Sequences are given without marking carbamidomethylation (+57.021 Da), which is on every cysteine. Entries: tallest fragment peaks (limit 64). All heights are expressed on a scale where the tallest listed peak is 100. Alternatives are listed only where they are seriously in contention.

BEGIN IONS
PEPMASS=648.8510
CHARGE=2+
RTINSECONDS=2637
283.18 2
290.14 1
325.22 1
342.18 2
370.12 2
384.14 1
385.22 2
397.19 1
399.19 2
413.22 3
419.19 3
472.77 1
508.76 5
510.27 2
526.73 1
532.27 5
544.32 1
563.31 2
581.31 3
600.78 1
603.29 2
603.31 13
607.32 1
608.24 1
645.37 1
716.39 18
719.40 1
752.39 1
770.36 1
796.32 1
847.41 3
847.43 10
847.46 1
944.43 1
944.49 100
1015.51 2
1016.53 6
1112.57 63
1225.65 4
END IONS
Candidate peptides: {"ALPAPMLAIEDR": "firm"}
Molecular formula: C57H97N15O17S; Calculated monoisotopic mass: 1295.6908 Da; Bonds covered: 10 of 11; Protein's organism: Caulobacter vibrioides; Neutral mass: 1295.687 Da; Stretches of unproven order: D11-R12
Annotated peaks: y2 at 290.14; int. PML at 342.18; int. PAPM at 397.19; int. APML at 413.22; y3 at 419.19; int. PAPML at 510.27; y4 at 532.27; b6-H2O at 563.31; b6 at 581.31; y5 at 603.31; y6 at 716.39; y7 at 847.43; y8 at 944.49; y9 at 1015.51; y10 at 1112.57; y11 at 1225.65

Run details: Sample origin: Caulobacter vibrioides NA1000. Sample conditions: strain: NA1000; medium: PYE. Cleaved with trypsin. The spectra were recorded on timsTOF Pro.